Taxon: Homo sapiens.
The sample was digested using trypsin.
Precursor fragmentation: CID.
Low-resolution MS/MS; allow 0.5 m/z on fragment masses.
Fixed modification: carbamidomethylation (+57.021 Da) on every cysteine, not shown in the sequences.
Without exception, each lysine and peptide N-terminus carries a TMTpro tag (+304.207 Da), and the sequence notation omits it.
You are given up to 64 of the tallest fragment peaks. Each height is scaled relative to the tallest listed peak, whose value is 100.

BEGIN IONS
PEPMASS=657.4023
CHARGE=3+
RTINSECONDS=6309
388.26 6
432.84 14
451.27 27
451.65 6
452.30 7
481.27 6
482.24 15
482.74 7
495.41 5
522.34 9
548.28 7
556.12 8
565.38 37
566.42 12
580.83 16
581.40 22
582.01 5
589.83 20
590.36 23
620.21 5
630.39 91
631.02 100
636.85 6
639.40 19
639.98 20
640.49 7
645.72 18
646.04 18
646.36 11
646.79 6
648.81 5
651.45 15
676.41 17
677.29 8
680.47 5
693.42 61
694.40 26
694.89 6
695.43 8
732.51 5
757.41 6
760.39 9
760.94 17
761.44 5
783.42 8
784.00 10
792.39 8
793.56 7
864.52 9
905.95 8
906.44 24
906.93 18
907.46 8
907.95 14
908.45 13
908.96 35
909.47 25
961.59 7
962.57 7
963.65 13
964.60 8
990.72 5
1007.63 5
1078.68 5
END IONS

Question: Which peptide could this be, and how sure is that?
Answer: YLVLAVNTVQNK - firm, 99%

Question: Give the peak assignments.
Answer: 451.27 -> y1 | 482.24 -> b6++ | 565.38 -> y2 | 566.42 -> y2 iso1 | 581.40 -> b2 | 589.83 -> b8++ or y8++ | 630.39 -> b9-H2O++ | 639.40 -> b9++ | 646.04 -> y9++ | 651.45 -> prec-H2O+++ | 676.41 -> y3-NH3 | 677.29 -> y3-NH3 iso1 | 680.47 -> b3 | 693.42 -> y3 | 694.40 -> y3 iso1 | 760.94 -> b11++ | 792.39 -> y4 | 793.56 -> b4 | 864.52 -> b5 | 963.65 -> b6 | 964.60 -> b6 iso1 | 1007.63 -> y6

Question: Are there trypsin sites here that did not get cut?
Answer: Zero.

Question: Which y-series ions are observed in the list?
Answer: y1, y2, y3, y4, y6 and y9.

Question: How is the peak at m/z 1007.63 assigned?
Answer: Peak at m/z 1007.63, assigned y6: the last 6 residues (NTVQNK), charge 1+.

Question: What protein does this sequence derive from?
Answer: DNA replication ATP-dependent helicase/nuclease DNA2 (DNA2, P51530), residues 47 to 58.